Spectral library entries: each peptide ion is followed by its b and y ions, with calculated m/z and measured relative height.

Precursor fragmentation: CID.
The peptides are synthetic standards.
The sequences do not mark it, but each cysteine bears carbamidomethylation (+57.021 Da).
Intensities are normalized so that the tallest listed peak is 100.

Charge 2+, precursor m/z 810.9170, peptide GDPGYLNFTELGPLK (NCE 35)
260.197 | 1 "y2"
270.108 | 1 "b3"
327.130 | 1 "b4"
357.250 | 1 "y3"
379.226 | 1 "y7^2"
414.271 | 4 "y4"
490.193 | 8 "b5"
527.355 | 3 "y5"
566.324 | 1 "y10^2"
603.277 | 9 "b6"
647.856 | 1 "y11^2"
656.398 | 2 "y6"
676.366 | 1 "y12^2"
717.320 | 3 "b7"
724.893 | 100 "y13^2"
757.445 | 5 "y7"
782.406 | 1 "y14^2"
864.389 | 3 "b8"
904.514 | 4 "y8"
965.436 | 2 "b9"
1018.557 | 12 "y9"
1094.479 | 2 "b10"
1131.641 | 15 "y10"
1207.563 | 5 "b11"
1264.584 | 2 "b12"
1294.704 | 1 "y11"
1351.726 | 1 "y12"
1361.637 | 1 "b13"
1448.778 | 1 "y13"
1474.721 | 1 "b14"

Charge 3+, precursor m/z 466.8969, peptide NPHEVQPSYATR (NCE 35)
175.085 | 3 "b3^2"
175.119 | 3 "y1"
212.103 | 3 "b2"
255.637 | 3 "y4^2"
276.167 | 4 "y2"
289.140 | 4 "b5^2"
299.153 | 1 "y5^2"
347.680 | 77 "y6^2"
349.162 | 3 "b3"
353.169 | 100 "b6^2"
401.696 | 7 "b7^2"
411.709 | 8 "y7^2"
445.212 | 41 "b8^2"
478.204 | 1 "b4"
510.267 | 22 "y4"
526.743 | 9 "b9^2"
562.262 | 4 "b10^2"
577.273 | 11 "b5"
594.294 | 9 "y10^2"
597.299 | 5 "y5"
642.820 | 2 "y11^2"
694.352 | 67 "y6"
705.331 | 32 "b6"
802.384 | 1 "b7"
822.410 | 1 "y7"
889.416 | 1 "b8"
1050.521 | 1 "y9"

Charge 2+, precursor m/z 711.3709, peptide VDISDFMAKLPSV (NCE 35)
205.118 | 1 "y2"
215.103 | 3 "b2"
302.171 | 31 "y3"
328.187 | 43 "b3"
415.219 | 9 "b4"
415.255 | 9 "y4"
504.247 | 1 "b9^2"
504.265 | 1 "y9^2"
530.246 | 4 "b5"
543.350 | 19 "y5"
547.781 | 15 "y10^2"
604.323 | 14 "y11^2"
609.315 | 9 "b11^2"
614.387 | 19 "y6"
652.831 | 100 "b12^2"
661.837 | 20 "y12^2"
677.314 | 7 "b6"
745.428 | 4 "y7"
808.355 | 9 "b7"
879.392 | 15 "b8"
892.496 | 6 "y8"
1007.487 | 20 "b9"
1007.523 | 20 "y9"
1094.555 | 33 "y10"
1120.571 | 59 "b10"
1207.639 | 4 "y11"
1217.623 | 1 "b11"
1304.656 | 1 "b12"
1322.666 | 1 "y12"

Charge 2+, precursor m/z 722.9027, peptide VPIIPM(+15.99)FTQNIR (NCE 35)
288.203 | 1 "y2"
310.213 | 8 "b3"
402.246 | 1 "y3"
423.297 | 18 "b4"
463.232 | 1 "y7^2"
511.758 | 21 "y8^2"
520.349 | 1 "b5"
530.305 | 1 "y4"
568.300 | 6 "y9^2"
624.842 | 1 "y10^2"
631.352 | 2 "y5"
667.385 | 1 "b6"
673.368 | 13 "y11^2"
778.421 | 2 "y6"
814.453 | 1 "b7"
915.501 | 1 "b8"
925.456 | 2 "y7"
1022.509 | 100 "y8"
1043.559 | 1 "b9"
1135.593 | 8 "y9"
1157.602 | 1 "b10"
1248.677 | 4 "y10"
1270.686 | 1 "b11"
1345.730 | 1 "y11"

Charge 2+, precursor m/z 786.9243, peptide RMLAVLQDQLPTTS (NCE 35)
288.149 | 1 "b2"
308.145 | 1 "y3"
401.233 | 2 "b3"
405.198 | 38 "y4"
464.258 | 1 "b8^2"
472.270 | 4 "b4"
518.282 | 8 "y5"
528.287 | 3 "b9^2"
571.338 | 21 "b5"
633.355 | 3 "b11^2"
646.341 | 3 "y6"
683.879 | 9 "b12^2"
684.423 | 17 "b6"
734.403 | 23 "b13^2"
761.368 | 7 "y7"
812.481 | 12 "b7"
889.426 | 6 "y8"
927.508 | 5 "b8"
1002.510 | 11 "y9"
1055.567 | 11 "b9"
1101.579 | 3 "y10"
1168.651 | 100 "b10"
1172.616 | 2 "y11"
1265.703 | 1 "b11"
1285.700 | 1 "y12"
1366.751 | 2 "b12"
1416.740 | 1 "y13"

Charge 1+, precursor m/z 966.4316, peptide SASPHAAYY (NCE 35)
343.161 | 1 "b4"
345.145 | 1 "y2"
416.182 | 1 "y3"
480.220 | 8 "b5"
487.219 | 1 "y4"
551.257 | 24 "b6"
622.294 | 52 "b7"
624.278 | 10 "y5"
721.330 | 52 "y6"
785.358 | 100 "b8"
808.362 | 12 "y7"
879.400 | 1 "y8"

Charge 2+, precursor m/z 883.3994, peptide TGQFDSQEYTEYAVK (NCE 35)
287.135 | 9 "b3"
317.218 | 16 "y3"
434.203 | 10 "b4"
437.221 | 1 "y7^2"
480.282 | 34 "y4"
549.230 | 23 "b5"
609.288 | 21 "y10^2"
609.324 | 21 "y5"
636.262 | 8 "b6"
666.801 | 1 "y11^2"
710.372 | 44 "y6"
740.336 | 7 "y12^2"
764.321 | 14 "b7"
804.365 | 19 "y13^2"
832.876 | 13 "y14^2"
873.435 | 100 "y7"
893.364 | 7 "b8"
1002.478 | 50 "y8"
1056.427 | 15 "b9"
1130.536 | 31 "y9"
1157.475 | 7 "b10"
1217.568 | 71 "y10"
1286.517 | 21 "b11"
1332.595 | 52 "y11"
1449.580 | 18 "b12"
1479.664 | 51 "y12"
1520.618 | 16 "b13"
1619.686 | 22 "b14"
1664.744 | 1 "y14"

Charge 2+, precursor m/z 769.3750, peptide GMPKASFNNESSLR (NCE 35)
286.122 | 1 "b3"
288.203 | 1 "y2"
375.235 | 1 "y3"
410.201 | 1 "y7^2"
414.217 | 1 "b4"
417.202 | 1 "b8^2"
462.267 | 4 "y4"
483.736 | 1 "y8^2"
485.254 | 4 "b5"
538.745 | 1 "b10^2"
572.286 | 1 "b6"
582.261 | 1 "b11^2"
591.310 | 1 "y5"
625.777 | 1 "b12^2"
626.818 | 3 "y11^2"
675.344 | 100 "y12^2"
682.319 | 1 "b13^2"
705.353 | 4 "y6"
719.354 | 1 "b7"
740.864 | 1 "y13^2"
819.396 | 4 "y7"
833.397 | 1 "b8"
947.440 | 1 "b9"
966.464 | 6 "y8"
1053.496 | 18 "y9"
1076.483 | 1 "b10"
1124.533 | 19 "y10"
1163.515 | 1 "b11"
1250.547 | 1 "b12"
1252.628 | 1 "y11"
1349.681 | 2 "y12"
1363.631 | 1 "b13"

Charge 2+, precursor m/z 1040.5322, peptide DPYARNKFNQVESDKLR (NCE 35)
376.150 | 1 "b3"
416.298 | 3 "y3"
447.187 | 1 "b4"
496.751 | 1 "b8^2"
531.325 | 1 "y4"
603.289 | 1 "b5"
617.802 | 1 "b10^2"
618.323 | 1 "y10^2"
618.357 | 1 "y5"
717.331 | 1 "b6"
739.392 | 1 "y12^2"
747.400 | 1 "y6"
817.442 | 1 "y13^2"
832.887 | 1 "b14^2"
845.426 | 1 "b7"
846.468 | 1 "y7"
852.961 | 1 "y14^2"
896.934 | 1 "b15^2"
934.492 | 3 "y15^2"
953.476 | 2 "b16^2"
974.527 | 10 "y8"
983.019 | 100 "y16^2"
1088.569 | 1 "y9"
1106.538 | 1 "b9"
1234.596 | 1 "b10"
1235.638 | 1 "y10"
1333.665 | 1 "b11"
1363.733 | 1 "y11"
1462.707 | 1 "b12"
1477.776 | 1 "y12"
1549.739 | 3 "b13"
1664.766 | 2 "b14"
1792.861 | 1 "b15"
1905.945 | 1 "b16"

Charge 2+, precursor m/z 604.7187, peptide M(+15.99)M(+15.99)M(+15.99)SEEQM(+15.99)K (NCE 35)
276.128 | 7 "y4^2"
294.148 | 25 "y2"
295.078 | 30 "b2"
422.207 | 50 "y3"
442.113 | 28 "b3"
457.683 | 5 "y7^2"
529.146 | 43 "b4"
531.201 | 87 "y8^2"
551.249 | 76 "y4"
658.188 | 39 "b5"
680.292 | 28 "y5"
767.324 | 86 "y6"
914.359 | 100 "y7"
915.289 | 55 "b7"
1061.395 | 15 "y8"
1062.325 | 25 "b8"

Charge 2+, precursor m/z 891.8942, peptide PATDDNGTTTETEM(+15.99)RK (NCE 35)
270.145 | 4 "b3"
303.214 | 2 "y2"
385.172 | 37 "b4"
450.249 | 19 "y3"
500.199 | 62 "b5"
506.242 | 2 "y8^2"
579.292 | 17 "y4"
585.277 | 2 "y10^2"
614.242 | 8 "b6"
642.298 | 35 "y11^2"
671.263 | 4 "b7"
680.340 | 55 "y5"
699.812 | 73 "y12^2"
757.325 | 30 "y13^2"
772.311 | 3 "b8"
807.849 | 48 "y14^2"
809.382 | 23 "y6"
818.841 | 35 "b15^2"
843.368 | 58 "y15^2"
910.430 | 27 "y7"
1011.478 | 26 "y8"
1103.449 | 9 "b11"
1112.525 | 18 "y9"
1169.547 | 26 "y10"
1204.496 | 3 "b12"
1283.590 | 100 "y11"
1333.539 | 22 "b13"
1398.617 | 28 "y12"
1480.574 | 1 "b14"
1513.643 | 6 "y13"
1636.676 | 2 "b15"

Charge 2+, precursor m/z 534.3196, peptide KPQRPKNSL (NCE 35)
219.134 | 3 "y2"
226.155 | 9 "b2"
304.187 | 4 "b5^2"
333.177 | 3 "y3"
354.214 | 1 "b3"
368.235 | 6 "b6^2"
421.746 | 6 "y7^2"
425.256 | 14 "b7^2"
461.272 | 12 "y4"
468.772 | 49 "b8^2"
470.272 | 100 "y8^2"
510.315 | 24 "b4"
558.325 | 10 "y5"
607.367 | 3 "b5"
714.426 | 14 "y6"
735.462 | 10 "b6"
842.484 | 16 "y7"
849.505 | 2 "b7"
936.537 | 1 "b8"
939.537 | 47 "y8"

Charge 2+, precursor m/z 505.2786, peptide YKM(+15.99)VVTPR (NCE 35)
175.119 | 2 "y1"
269.638 | 1 "b4^2"
272.172 | 9 "y2"
286.182 | 1 "y5^2"
292.166 | 46 "b2"
319.173 | 1 "b5^2"
359.699 | 2 "y6^2"
369.696 | 1 "b6^2"
373.219 | 23 "y3"
418.223 | 1 "b7^2"
423.747 | 19 "y7^2"
439.201 | 13 "b3"
472.288 | 26 "y4"
538.269 | 8 "b4"
571.356 | 39 "y5"
637.338 | 12 "b5"
718.392 | 100 "y6"
738.385 | 6 "b6"
835.438 | 1 "b7"
846.487 | 1 "y7"